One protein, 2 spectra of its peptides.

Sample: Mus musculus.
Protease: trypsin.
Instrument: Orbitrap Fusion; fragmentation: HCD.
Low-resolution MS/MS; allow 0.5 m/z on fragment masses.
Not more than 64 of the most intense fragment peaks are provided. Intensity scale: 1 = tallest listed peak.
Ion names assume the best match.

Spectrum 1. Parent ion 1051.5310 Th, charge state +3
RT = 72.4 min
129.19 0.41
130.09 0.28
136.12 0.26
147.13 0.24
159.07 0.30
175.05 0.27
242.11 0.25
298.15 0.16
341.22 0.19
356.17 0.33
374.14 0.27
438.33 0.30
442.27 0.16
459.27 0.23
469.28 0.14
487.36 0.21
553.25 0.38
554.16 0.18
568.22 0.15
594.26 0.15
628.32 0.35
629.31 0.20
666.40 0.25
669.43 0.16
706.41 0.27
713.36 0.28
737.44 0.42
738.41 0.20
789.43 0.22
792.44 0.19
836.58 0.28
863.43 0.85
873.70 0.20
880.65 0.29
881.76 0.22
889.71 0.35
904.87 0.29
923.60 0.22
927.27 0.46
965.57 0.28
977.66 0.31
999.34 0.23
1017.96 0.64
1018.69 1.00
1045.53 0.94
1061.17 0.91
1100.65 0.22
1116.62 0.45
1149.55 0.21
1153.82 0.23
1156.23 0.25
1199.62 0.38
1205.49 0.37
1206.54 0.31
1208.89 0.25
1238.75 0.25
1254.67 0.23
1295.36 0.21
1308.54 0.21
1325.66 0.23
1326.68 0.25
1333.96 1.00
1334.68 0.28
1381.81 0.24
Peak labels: 147.13 = y1, 438.33 = y3, 553.25 = y4, 666.40 = y5, 737.44 = y6, 836.58 = y7, 965.57 = y8, 1116.62 = y9, 977.66 = y17²⁺, 1333.96 = y23²⁺, 889.71 = y23³⁺, 159.07 = b2, 374.14 = b5, 487.36 = b6, 1100.65 = b11, 1199.62 = b12, 1208.89 = b23²⁺, 129.19 = y1-H2O, 356.17 = b5-H2O, 469.28 = b6-H2O, 789.43 = b16-H2O²⁺, 459.27 = a6, 927.27 = b18²⁺ or y24³⁺, 1045.53 = prec-H2O³⁺, 136.12 = imm. Y, 554.16 = y4 M+1, 738.41 = y6 M+1
Peptide matches:
1. SAASGIPYHSEVPVSLKEAIC[Trioxidation]EVALDYKK	strong

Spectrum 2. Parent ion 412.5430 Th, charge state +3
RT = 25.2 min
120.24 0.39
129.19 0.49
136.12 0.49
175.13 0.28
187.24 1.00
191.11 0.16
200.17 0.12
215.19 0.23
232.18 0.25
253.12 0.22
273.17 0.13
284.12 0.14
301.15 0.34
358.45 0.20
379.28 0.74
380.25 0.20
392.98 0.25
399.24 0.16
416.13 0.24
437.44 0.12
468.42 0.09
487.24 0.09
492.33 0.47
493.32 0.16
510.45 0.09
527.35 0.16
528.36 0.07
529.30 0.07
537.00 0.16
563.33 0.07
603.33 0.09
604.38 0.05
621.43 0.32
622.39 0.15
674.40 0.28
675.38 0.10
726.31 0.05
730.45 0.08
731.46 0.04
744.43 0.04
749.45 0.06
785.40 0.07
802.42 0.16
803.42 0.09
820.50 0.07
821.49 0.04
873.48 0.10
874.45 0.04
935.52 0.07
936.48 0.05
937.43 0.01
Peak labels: 175.13 = y1, 232.18 = y2, 379.28 = y3, 492.33 = y4, 621.43 = y5, 749.45 = y6, 820.50 = y7, 935.52 = y8, 468.42 = y8²⁺, 537.00 = y9²⁺, 358.45 = y9³⁺, 301.15 = b2, 416.13 = b3, 487.24 = b4, 744.43 = b6, 215.19 = y2-NH3, 603.33 = y5-H2O, 726.31 = b6-H2O, 273.17 = a2, 120.24 = imm. F, 136.12 = imm. Y, 380.25 = y3 M+1, 493.32 = y4 M+1, 622.39 = y5 M+1, 821.49 = y7 M+1, 936.48 = y8 M+1
Peptide matches:
1. YHDAKEIFGR	very strong

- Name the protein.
  Spectrin beta chain, non-erythrocytic 1 (Sptbn1, Q62261).